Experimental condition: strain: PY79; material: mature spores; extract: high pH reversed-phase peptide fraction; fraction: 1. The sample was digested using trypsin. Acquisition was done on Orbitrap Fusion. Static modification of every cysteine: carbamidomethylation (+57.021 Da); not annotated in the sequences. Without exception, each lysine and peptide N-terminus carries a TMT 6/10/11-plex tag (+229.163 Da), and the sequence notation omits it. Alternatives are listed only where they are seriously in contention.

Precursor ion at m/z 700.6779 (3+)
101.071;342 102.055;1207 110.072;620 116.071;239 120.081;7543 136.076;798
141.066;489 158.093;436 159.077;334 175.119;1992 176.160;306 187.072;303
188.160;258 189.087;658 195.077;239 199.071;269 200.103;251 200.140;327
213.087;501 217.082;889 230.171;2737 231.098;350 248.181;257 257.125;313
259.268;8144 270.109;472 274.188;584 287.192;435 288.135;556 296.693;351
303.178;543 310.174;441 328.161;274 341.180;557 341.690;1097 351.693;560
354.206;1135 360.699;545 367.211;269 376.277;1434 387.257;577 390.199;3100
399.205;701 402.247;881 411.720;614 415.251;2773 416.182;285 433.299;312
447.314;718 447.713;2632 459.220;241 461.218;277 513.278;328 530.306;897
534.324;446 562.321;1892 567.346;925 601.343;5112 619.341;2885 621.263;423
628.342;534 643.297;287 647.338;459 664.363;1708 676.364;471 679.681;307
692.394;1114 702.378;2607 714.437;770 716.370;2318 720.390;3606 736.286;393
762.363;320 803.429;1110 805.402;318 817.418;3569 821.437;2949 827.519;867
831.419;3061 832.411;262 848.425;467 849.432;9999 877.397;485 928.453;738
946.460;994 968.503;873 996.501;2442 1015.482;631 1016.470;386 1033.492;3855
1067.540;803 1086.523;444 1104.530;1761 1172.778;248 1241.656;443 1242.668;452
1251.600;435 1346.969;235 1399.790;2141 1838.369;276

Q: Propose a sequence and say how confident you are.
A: GQFGTEFASETDAQQVR
ID confidence: firm, 99%

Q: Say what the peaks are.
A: {"175.119": "y1+", "274.188": "y2+", "402.247": "y3+", "530.306": "y4+", "601.343": "y5+", "716.370": "y6+", "817.418": "y7+", "946.460": "y8+", "1033.492": "y9+", "1104.530": "y10+", "1251.600": "y11+", "287.192": "b1+", "415.251": "b2+", "562.321": "b3+", "619.341": "b4+", "720.390": "b5+", "849.432": "b6+", "996.501": "b7+", "1067.540": "b8+", "158.093": "y1-NH3+", "513.278": "y4-NH3+", "928.453": "y8-H2O+", "1015.482": "y9-H2O+", "1016.470": "y9-NH3+", "1086.523": "y10-H2O+", "702.378": "b5-H2O+", "831.419": "b6-H2O+", "832.411": "b6-NH3+", "387.257": "a2+", "534.324": "a3+", "692.394": "a5+", "821.437": "a6+", "968.503": "a7+", "141.066": "GT-H2O internal", "159.077": "GT internal", "187.072": "DA internal", "189.087": "SE-CO internal", "199.071": "SE-H2O internal", "200.103": "AQ internal", "213.087": "TE-H2O internal", "217.082": "SE internal", "231.098": "TE internal", "257.125": "QQ internal", "328.161": "AQQ internal", "101.071": "imm(Q)", "102.055": "imm(E)", "120.081": "imm(F)", "230.171": "cleaved tag"}